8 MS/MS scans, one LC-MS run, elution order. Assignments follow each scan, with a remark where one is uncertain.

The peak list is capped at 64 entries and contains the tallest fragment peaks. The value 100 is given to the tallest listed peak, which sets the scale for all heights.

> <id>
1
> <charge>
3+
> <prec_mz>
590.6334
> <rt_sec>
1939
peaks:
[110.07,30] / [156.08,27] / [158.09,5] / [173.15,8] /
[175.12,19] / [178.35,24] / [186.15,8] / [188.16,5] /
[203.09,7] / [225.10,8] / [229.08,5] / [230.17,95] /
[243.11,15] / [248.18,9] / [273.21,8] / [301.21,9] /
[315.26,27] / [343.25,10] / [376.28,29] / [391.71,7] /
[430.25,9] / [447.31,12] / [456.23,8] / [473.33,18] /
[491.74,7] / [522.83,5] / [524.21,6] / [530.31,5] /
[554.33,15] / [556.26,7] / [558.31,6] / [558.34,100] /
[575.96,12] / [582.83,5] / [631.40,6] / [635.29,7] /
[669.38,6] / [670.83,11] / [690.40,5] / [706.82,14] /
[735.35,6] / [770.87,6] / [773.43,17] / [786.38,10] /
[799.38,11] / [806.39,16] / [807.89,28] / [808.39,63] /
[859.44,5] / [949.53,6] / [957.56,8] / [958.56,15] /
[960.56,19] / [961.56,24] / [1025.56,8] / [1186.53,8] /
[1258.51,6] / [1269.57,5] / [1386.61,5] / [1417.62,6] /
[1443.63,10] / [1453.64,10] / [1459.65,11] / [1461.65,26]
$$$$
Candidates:
- (tmt)-AEGAATEEEGTPK(tmt) with a sodium ion in place of a proton (+21.982 Da) (unlocalised), toss-up
Peak assignments:
  230.17 tag ion
  273.21 a1
  301.21 b1
  376.28 y1
  391.71 y5 2+
  430.25 b2
  456.23 y6 2+
  473.33 y2
  530.31 a4
  558.31 b4
  631.40 y4
  670.83 y11 2+
  735.35 y12 2+
  859.44 b7

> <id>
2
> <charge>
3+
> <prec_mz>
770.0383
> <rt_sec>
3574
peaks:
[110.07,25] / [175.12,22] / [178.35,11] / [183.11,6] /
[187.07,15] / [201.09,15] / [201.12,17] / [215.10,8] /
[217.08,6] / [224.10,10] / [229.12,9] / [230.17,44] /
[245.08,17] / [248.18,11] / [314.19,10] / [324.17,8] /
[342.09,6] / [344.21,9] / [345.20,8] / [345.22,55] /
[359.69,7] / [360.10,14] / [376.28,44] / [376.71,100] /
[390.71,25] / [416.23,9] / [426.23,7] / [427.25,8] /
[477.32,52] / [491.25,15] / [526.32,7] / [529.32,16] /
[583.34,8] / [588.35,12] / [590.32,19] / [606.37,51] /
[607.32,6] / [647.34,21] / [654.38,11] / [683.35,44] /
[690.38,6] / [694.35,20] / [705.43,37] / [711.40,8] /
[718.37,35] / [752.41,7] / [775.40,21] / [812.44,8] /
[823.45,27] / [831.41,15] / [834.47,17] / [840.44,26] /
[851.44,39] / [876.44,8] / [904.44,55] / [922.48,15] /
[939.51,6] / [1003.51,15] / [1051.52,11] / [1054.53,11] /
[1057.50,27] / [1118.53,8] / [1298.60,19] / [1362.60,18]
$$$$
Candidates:
- (tmt)-DALD(-h2o)GPAAEAEPEHSFDGLR, very likely
Peak assignments:
  110.07 imm(H)
  175.12 y1
  230.17 tag ion
  345.20 b1
  345.22 y3
  416.23 b2
  529.32 b3
  607.32 y5
  683.35 b5
  694.35 y6
  823.45 a7
  831.41 y7
  851.44 b7
  922.48 b8
  1051.52 b9
  1057.50 y9

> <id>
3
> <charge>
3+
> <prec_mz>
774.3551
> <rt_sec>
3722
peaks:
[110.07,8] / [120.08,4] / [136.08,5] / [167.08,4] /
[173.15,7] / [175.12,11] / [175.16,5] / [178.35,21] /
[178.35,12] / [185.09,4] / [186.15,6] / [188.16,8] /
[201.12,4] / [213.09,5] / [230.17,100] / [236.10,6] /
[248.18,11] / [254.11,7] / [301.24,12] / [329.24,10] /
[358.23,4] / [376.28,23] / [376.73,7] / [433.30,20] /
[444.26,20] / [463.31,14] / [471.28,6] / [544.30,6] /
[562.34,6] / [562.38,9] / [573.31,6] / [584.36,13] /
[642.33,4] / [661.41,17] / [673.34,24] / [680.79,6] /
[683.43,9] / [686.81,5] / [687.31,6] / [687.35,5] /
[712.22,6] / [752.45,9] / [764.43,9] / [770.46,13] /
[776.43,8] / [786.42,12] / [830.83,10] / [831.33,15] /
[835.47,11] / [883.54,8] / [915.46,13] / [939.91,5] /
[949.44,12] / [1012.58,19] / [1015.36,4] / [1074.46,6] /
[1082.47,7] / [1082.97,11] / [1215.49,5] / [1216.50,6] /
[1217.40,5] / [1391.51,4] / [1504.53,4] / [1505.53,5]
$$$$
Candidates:
- (tmt)-VDENFDC(cam)VEADDVEGK(tmt) with a sodium ion in place of a proton (+21.982 Da); the site is not settled, very likely
Peak assignments:
  120.08 imm(F)
  230.17 tag ion
  301.24 a1
  329.24 b1
  376.28 y1
  433.30 y2
  444.26 b2
  562.34 y3
  573.31 b3
  661.41 y4
  686.81 y10 2+
  687.31 y10 2+ isotope
  687.35 b4
  776.43 y5
  949.44 b6

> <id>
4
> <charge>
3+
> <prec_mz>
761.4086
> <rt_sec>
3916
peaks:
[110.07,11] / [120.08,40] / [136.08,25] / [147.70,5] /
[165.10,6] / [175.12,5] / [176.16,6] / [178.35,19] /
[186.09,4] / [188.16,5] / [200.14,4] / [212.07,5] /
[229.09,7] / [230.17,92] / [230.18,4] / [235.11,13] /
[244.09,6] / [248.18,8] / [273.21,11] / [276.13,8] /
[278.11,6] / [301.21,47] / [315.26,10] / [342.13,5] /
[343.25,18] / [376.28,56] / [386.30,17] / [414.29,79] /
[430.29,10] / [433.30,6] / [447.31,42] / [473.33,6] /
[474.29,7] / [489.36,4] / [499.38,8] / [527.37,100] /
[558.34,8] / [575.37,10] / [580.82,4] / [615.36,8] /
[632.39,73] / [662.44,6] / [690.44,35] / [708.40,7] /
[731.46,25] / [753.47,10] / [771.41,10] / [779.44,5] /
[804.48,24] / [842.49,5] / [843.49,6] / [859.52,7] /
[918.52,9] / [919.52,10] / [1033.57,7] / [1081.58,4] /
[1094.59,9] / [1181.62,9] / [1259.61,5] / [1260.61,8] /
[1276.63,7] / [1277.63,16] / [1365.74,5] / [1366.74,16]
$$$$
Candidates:
- (tmt)-AIIYNNNEDFQVGQAK(tmt), near certain
Peak assignments:
  120.08 imm(F)
  136.08 imm(Y)
  186.09 int(GQ)
  229.09 int(NN)
  230.17 tag ion
  244.09 int(NE)
  273.21 a1
  276.13 int(FQ)
  278.11 int(YN)
  301.21 b1
  376.28 y1
  386.30 a2
  414.29 b2
  430.29 y2-NH3
  447.31 y2
  499.38 a3
  527.37 b3
  558.34 y3-NH3
  575.37 y3
  615.36 y4-NH3
  632.39 y4
  662.44 a4
  690.44 b4
  731.46 y5
  804.48 b5
  842.49 y6-NH3
  859.52 y6
  918.52 b6
  919.52 b6 isotope
  1259.61 b9-NH3
  1260.61 b9-NH3 isotope
  1276.63 b9

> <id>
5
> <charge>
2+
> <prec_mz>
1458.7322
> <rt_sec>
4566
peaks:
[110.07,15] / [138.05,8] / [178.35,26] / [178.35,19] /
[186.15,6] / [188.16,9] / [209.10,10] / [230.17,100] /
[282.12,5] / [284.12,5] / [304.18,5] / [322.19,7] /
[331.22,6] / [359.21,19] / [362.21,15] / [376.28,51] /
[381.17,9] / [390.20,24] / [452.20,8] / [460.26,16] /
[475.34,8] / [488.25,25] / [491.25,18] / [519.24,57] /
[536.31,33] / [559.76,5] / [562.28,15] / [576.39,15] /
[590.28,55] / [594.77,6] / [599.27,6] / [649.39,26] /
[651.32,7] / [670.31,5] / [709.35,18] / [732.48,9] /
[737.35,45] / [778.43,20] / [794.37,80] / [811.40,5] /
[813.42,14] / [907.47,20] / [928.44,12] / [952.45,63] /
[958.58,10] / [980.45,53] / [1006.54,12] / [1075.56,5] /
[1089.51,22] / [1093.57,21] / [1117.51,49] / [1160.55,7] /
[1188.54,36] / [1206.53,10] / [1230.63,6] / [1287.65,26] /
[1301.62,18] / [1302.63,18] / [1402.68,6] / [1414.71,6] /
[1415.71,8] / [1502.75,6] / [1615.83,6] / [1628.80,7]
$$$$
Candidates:
- (tmt)-C(cam)EAFGWHAIIVDGHSVEELC(cam)K(tmt) via the M+1 peak, near certain
Peak assignments:
  110.07 imm(H)
  209.10 int(HA)
  230.17 tag ion
  282.12 int(GHS)
  322.19 int(HAI)
  362.21 a1
  376.28 y1
  381.17 int(GWH)
  390.20 b1
  452.20 int(GWHA)
  491.25 a2
  519.24 b2
  536.31 y2
  562.28 a3
  590.28 b3
  649.39 y3
  709.35 a4
  737.35 b4
  778.43 y4
  794.37 b5
  907.47 y5
  952.45 a6
  980.45 b6
  1006.54 y6
  1075.56 y7-H2O
  1089.51 a7
  1093.57 y7
  1117.51 b7
  1160.55 a8
  1188.54 b8
  1230.63 y8
  1287.65 y9
  1301.62 b9
  1302.63 b9 isotope
  1402.68 y10
  1414.71 b10
  1415.71 b10 isotope
  1628.80 b12

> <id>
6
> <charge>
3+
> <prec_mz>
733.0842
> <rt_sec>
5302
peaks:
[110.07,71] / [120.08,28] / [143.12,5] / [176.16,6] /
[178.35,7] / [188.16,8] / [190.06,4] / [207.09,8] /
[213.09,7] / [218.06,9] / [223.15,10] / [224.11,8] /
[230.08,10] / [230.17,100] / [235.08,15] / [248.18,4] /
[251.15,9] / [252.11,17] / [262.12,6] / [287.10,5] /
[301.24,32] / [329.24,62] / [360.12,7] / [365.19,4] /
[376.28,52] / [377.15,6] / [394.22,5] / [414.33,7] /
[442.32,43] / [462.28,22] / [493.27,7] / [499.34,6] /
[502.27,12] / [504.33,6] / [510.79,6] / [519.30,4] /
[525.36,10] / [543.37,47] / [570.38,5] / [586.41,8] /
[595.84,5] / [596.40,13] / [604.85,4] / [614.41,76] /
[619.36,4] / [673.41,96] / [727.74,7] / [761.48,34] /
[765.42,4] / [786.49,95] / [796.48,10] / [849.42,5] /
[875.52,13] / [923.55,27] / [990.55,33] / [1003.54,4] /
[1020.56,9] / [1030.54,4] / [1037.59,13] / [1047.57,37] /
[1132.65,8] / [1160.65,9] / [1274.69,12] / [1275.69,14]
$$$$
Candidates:
- (tmt)-VITAFNDGLNHLD(-h2o)SLK(tmt), likely
- (tmt)-VITAFNDGLNHLDS(-h2o)LK(tmt), long shot
Localization is not certain.
Peak assignments (top candidate):
  110.07 imm(H)
  120.08 imm(F)
  223.15 int(HL-CO)
  224.11 int(NH-CO)
  230.08 int(ND)
  230.17 tag ion
  251.15 int(HL)
  252.11 int(NH)
  262.12 int(FN)
  287.10 int(NDG)
  301.24 a1
  329.24 b1
  365.19 int(LNH)
  376.28 y1
  377.15 int(FND)
  414.33 a2
  442.32 b2
  462.28 y6 2+
  510.79 y7-NH3 2+
  519.30 y7 2+
  525.36 b3-H2O
  543.37 b3
  586.41 a4
  595.84 y9-NH3 2+
  596.40 b4-H2O
  614.41 b4
  673.41 y4
  761.48 b5
  786.49 y5
  875.52 b6
  923.55 y6
  990.55 b7
  1020.56 y7-NH3
  1030.54 b8-NH3
  1037.59 y7
  1047.57 b8
  1132.65 a9
  1160.65 b9
  1274.69 b10
  1275.69 b10 isotope

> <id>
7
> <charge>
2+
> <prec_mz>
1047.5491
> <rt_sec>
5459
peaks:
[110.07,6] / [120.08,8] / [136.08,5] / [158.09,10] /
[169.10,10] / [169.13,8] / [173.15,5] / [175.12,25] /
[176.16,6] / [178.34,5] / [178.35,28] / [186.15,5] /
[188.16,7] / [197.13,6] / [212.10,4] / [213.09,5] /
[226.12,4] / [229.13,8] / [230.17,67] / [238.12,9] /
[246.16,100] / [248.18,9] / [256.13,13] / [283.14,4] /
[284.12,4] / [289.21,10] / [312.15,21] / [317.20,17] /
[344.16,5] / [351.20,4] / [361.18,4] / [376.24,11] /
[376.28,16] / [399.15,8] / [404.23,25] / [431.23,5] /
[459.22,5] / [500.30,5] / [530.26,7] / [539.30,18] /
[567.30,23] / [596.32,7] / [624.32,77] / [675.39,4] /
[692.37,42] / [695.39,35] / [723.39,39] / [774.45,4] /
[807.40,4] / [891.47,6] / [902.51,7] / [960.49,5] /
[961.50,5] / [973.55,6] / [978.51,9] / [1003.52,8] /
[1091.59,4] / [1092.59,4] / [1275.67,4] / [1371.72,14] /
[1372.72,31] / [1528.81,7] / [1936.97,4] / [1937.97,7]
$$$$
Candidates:
- (tmt)-SSYGVPASLPVDFAIDAR, near certain
Peak assignments:
  120.08 imm(F)
  136.08 imm(Y)
  158.09 y1-NH3
  169.10 int(PA)
  169.13 int(VP-CO)
  175.12 y1
  197.13 int(VP)
  229.13 y2-NH3
  230.17 tag ion
  238.12 int(PAS-H2O)
  246.16 y2
  256.13 int(PAS)
  289.21 a1
  312.15 int(PVD)
  317.20 b1
  344.16 y3-NH3
  361.18 y3
  376.24 a2
  404.23 b2
  459.22 int(PVDF)
  530.26 int(PVDFA)
  539.30 a3
  567.30 b3
  596.32 a4
  624.32 b4
  692.37 y6
  695.39 a5
  723.39 b5
  807.40 y7
  891.47 b7
  960.49 b8-H2O
  961.50 b8-H2O isotope
  978.51 b8
  1003.52 y9
  1091.59 b9
  1092.59 b9 isotope
  1371.72 y13

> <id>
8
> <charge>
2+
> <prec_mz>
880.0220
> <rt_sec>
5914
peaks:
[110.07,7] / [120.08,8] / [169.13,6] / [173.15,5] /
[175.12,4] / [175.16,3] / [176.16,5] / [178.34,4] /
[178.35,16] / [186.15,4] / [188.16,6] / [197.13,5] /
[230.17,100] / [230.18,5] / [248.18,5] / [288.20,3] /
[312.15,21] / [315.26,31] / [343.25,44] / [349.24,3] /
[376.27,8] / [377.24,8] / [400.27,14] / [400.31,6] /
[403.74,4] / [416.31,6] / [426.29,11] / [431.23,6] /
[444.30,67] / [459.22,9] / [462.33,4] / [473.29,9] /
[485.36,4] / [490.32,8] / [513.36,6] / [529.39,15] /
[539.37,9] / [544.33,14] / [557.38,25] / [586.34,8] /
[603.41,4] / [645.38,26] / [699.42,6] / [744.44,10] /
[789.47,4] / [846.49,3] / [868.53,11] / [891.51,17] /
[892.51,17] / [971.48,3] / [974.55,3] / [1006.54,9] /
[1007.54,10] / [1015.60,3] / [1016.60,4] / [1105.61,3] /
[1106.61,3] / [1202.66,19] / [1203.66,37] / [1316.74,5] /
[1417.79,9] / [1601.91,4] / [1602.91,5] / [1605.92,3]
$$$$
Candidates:
- (tmt)-ITLPVDFVTAD(-h2o)K(tmt), very likely
Peak assignments:
  120.08 imm(F)
  169.13 int(PV-CO)
  197.13 int(PV)
  230.17 tag ion
  312.15 int(PVD)
  315.26 a1
  343.25 b1
  376.27 y1
  416.31 a2
  426.29 b2-H2O
  444.30 b2
  459.22 int(PVDF)
  473.29 y2
  529.39 a3
  539.37 b3-H2O
  544.33 y3
  557.38 b3
  645.38 y4
  744.44 y5
  868.53 b6
  891.51 y6
  892.51 y6 isotope
  1006.54 y7
  1007.54 y7 isotope
  1015.60 b7
  1105.61 y8
  1106.61 y8 isotope
  1202.66 y9

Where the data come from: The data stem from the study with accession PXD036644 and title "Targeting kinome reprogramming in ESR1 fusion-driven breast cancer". Species in the dataset: Homo sapiens and Mus musculus. Cryo-pulverized tumors lysed in 8M urea, LysC/trypsin digested, TMT11 labelled, high-pH RP fractionated (96 to 25 fractions); Fe-NTA phosphopeptide enrichment; Easy-nLC 1200 with Orbitrap Fusion Lumos, HCD. Recorded for this sample: material: patient-derived xenograft tumor; clinical group: ER-positive breast cancer; fraction: 04. Proteolytic enzyme: trypsin. Ion dissociation was performed by HCD.